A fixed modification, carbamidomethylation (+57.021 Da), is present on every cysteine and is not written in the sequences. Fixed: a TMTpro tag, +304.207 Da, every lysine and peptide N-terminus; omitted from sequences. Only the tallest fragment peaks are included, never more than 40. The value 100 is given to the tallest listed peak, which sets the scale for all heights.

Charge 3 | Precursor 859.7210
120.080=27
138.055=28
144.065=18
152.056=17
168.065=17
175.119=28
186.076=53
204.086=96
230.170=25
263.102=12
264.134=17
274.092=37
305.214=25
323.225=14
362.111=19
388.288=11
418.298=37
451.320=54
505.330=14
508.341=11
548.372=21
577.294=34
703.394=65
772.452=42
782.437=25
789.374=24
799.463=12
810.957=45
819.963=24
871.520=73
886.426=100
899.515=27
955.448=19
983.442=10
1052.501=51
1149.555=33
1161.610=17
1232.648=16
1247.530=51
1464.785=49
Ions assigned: {"120.080": "immonium F", "175.119": "y1", "263.102": "int FD", "305.214": "intact tag", "362.111": "int PPS(+79.97)", "418.298": "b1", "505.330": "b2", "577.294": "y5", "703.394": "b4-H3PO4", "789.374": "y7", "886.426": "y8", "899.515": "b6-H3PO4", "955.448": "y9-H3PO4", "1052.501": "y10-H3PO4", "1149.555": "y11-H3PO4", "1161.610": "b8-H3PO4", "1232.648": "b9-H3PO4", "1247.530": "y11"}
ID: LSES(+79.97)PVFDAPPS(+79.97)PPDSLSDR
ID confidence: 0.99
Next best: none close
Formula: C100[13C]7H168N24[15N]2O43P2
Theoretical neutral mass: 2576.1409 Da
Precursor error: +0.1 ppm
Backbone bonds with an ion: 7 of 19
Source protein: mRNA decay activator protein ZFP36L2 (Zfp36l2, P23949)
Taxon: Mus musculus
Order not fixed by the main ion series: E3-A9, P10-S12, P14-D15, S16-D19

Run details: The specimen is from Mus musculus. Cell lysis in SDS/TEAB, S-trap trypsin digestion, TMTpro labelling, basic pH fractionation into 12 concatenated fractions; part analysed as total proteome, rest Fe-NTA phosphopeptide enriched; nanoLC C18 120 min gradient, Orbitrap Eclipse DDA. Experimental condition: material: chondrocytes; extract: phosphopeptide enriched (Fe-NTA); fraction: 08. Cleaved with trypsin.